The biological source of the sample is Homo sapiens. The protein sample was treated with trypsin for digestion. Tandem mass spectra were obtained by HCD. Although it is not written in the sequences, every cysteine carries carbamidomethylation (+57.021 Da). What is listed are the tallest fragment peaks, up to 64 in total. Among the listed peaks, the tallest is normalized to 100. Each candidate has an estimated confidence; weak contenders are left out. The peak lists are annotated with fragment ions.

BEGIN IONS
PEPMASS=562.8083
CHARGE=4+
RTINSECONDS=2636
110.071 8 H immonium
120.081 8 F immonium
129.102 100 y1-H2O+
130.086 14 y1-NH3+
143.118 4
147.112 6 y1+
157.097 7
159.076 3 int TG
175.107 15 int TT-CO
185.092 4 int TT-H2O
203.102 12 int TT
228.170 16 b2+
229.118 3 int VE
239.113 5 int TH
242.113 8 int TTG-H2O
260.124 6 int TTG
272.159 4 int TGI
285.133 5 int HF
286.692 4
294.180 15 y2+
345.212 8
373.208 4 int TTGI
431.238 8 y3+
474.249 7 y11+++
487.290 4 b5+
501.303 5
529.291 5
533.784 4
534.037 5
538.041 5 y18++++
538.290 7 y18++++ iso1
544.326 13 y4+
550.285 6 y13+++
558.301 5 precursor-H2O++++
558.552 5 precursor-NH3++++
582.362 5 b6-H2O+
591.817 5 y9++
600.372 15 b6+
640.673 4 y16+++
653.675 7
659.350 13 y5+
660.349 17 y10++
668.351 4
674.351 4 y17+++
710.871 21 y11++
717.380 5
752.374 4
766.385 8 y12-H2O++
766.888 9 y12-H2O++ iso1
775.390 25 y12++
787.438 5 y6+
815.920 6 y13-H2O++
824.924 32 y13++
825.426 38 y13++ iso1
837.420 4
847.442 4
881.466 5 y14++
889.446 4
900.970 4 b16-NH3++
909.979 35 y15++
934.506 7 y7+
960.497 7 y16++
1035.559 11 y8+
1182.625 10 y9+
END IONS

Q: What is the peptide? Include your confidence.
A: {"VKTTGIVETHFTFKDLHFK": "99%"}